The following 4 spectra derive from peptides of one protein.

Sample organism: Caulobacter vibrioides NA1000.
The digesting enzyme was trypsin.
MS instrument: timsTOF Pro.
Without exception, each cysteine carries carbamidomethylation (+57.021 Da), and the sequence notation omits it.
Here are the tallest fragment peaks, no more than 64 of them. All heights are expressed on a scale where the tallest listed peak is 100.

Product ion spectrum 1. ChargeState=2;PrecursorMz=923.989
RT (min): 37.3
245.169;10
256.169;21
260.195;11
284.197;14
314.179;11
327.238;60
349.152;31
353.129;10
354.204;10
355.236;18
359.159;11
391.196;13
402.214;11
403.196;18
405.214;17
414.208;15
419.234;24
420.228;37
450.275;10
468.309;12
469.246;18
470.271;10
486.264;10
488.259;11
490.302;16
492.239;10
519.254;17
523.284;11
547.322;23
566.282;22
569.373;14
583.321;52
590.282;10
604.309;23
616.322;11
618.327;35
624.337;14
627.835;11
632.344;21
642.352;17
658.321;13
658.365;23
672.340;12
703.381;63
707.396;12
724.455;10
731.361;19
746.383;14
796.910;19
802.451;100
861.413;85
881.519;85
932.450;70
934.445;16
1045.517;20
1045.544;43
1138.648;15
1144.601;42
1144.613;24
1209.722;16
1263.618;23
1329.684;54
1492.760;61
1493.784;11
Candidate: AIAVYGQVLADYPNQPK (99%)
Fragment matches: 256.169 [b_3], 284.197 [IAV internal], 327.238 [a_4], 349.152 [YGQ internal], 355.236 [b_4], 391.196 [AVYG internal], 469.246 [y_4-NH3], 486.264 [y_4], 583.321 [y_5], 627.835 [y_11-H2O²⁺], 703.381 [b_7], 746.383 [y_6], 802.451 [b_8], 861.413 [y_7], 932.450 [y_8], 1045.544 [y_9], 1144.601 [y_10], 1329.684 [y_12], 1492.760 [y_13]

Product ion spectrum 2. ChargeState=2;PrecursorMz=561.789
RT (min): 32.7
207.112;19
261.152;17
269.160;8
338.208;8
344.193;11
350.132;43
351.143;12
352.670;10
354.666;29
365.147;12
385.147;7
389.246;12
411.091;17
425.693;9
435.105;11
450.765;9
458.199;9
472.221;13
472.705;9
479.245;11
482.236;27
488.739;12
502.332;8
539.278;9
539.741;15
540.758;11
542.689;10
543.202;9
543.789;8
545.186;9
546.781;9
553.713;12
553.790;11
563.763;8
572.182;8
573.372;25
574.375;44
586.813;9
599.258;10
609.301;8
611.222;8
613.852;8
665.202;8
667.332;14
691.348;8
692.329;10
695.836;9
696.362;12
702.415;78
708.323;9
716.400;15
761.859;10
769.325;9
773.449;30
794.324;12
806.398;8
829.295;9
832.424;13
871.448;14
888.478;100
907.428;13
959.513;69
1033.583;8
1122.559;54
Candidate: YADAEALLTR (90%)
Fragment matches: 207.112 [a_2], 350.132 [b_3], 389.246 [y_3], 502.332 [y_4], 573.372 [y_5], 702.415 [y_6], 773.449 [y_7], 871.448 [y_8-NH3], 888.478 [y_8], 959.513 [y_9]

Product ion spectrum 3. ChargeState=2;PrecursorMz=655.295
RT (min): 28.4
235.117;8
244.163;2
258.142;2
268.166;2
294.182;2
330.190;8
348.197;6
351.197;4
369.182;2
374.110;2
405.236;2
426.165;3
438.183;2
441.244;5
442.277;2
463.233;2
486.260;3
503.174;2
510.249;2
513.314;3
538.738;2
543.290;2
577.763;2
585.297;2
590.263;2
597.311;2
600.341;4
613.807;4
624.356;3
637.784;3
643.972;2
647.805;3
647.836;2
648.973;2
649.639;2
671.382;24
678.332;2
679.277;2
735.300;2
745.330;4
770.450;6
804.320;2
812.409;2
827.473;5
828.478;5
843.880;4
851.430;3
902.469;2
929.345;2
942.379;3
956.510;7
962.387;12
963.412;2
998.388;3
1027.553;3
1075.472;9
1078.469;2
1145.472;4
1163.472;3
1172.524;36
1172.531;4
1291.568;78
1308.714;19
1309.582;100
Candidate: HPLGCCFSGFK (99%)
Fragment matches: 235.117 [b_2], 268.166 [PLG internal], 294.182 [y_2], 330.190 [b_3-H2O], 348.197 [b_3], 351.197 [y_3], 577.763 [y_10-H2O²⁺], 585.297 [y_5], 745.330 [y_6], 962.387 [y_8], 998.388 [b_9-H2O], 1075.472 [y_9], 1145.472 [b_10-H2O], 1163.472 [b_10], 1172.524 [y_10], 1309.582 [precursor]

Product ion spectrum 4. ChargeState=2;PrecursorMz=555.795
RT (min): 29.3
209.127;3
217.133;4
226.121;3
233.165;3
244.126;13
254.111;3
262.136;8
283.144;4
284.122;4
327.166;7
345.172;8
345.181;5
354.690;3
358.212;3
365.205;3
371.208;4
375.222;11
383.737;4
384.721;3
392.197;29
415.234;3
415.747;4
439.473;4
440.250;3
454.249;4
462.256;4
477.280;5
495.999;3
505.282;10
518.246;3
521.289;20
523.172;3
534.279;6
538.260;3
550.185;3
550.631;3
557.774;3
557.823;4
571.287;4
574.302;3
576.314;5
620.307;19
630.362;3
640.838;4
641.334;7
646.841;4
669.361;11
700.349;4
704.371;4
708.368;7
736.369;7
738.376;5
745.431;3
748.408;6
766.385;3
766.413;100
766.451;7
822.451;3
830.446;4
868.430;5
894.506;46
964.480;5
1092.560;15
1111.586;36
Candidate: TDKPFFIDK (99%)
Fragment matches: 244.126 [y_2-H2O], 262.136 [y_2], 327.166 [b_3-H2O], 345.181 [b_3], 375.222 [y_3], 392.197 [PFF internal], 505.282 [PFFI internal], 571.287 [b_5-H2O], 620.307 [PFFID internal], 669.361 [y_5], 708.368 [a_6], 736.369 [b_6], 748.408 [y_6-H2O], 766.413 [y_6], 894.506 [y_7], 964.480 [b_8]

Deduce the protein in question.
Tetratricopeptide repeat family protein (CCNA_03228, A0A0H3CBU7).

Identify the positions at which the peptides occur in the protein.
YADAEALLTR (195-204), AIAVYGQVLADYPNQPK (266-282), TDKPFFIDK (503-511), HPLGCCFSGFK (537-547).

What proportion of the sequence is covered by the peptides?
47 of 673 residues covered (7%).